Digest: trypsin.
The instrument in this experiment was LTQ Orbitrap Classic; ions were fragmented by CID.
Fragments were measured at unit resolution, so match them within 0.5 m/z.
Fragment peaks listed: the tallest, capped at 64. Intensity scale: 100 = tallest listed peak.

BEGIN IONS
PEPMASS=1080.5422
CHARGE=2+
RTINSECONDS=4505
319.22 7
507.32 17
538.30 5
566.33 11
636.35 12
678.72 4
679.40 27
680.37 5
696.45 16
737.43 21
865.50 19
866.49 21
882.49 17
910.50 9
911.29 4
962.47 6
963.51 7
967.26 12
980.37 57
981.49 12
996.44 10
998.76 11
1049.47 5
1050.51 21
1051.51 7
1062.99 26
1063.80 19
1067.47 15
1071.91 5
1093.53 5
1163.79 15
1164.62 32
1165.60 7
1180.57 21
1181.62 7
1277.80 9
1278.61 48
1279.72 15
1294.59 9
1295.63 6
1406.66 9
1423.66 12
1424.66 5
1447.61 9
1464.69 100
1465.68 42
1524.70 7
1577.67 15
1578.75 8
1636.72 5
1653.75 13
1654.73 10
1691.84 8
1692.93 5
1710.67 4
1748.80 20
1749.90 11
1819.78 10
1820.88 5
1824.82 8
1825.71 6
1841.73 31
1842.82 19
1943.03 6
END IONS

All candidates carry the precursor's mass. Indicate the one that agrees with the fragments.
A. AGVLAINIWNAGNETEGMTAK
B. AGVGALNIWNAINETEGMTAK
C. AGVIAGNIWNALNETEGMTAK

C = AGVIAGNIWNALNETEGMTAK. Count of matched b and y ions: 18 for A, 25 for B and 28 for C.

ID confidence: 99%
Peaks accounted for: 319.22 y3, 507.32 y5, 538.30 y10-H2O++, 566.33 b7-NH3, 636.35 y6, 679.40 b8-NH3, 680.37 b8-NH3 iso1, 696.45 b8, 737.43 y7, 865.50 b9-NH3, 866.49 y8, 882.49 b9, 910.50 y17++, 962.47 y9-H2O, 963.51 y9-NH3, 967.26 y18++, 980.37 y9, 981.49 y9 iso1, 996.44 b10, 1049.47 b11-H2O, 1050.51 b11-NH3, 1051.51 b11-NH3 iso1, 1067.47 b11, 1093.53 y10, 1164.62 y11, 1165.60 y11 iso1, 1180.57 b12, 1181.62 b12 iso1, 1277.80 b13-NH3, 1278.61 y12, 1279.72 y12 iso1, 1294.59 b13, 1295.63 b13 iso1, 1406.66 b14-NH3, 1423.66 b14, 1424.66 b14 iso1, 1447.61 y13-NH3, 1464.69 y13, 1465.68 y13 iso1, 1524.70 b15, 1577.67 y14, 1578.75 y14 iso1, 1636.72 b16-NH3, 1653.75 b16, 1654.73 b16 iso1, 1691.84 y15, 1710.67 b17, 1748.80 y16, 1749.90 y16 iso1, 1819.78 y17, 1820.88 y17 iso1, 1824.82 b18-NH3, 1825.71 b18-NH3 iso1, 1841.73 b18, 1842.82 b18 iso1, 1943.03 b19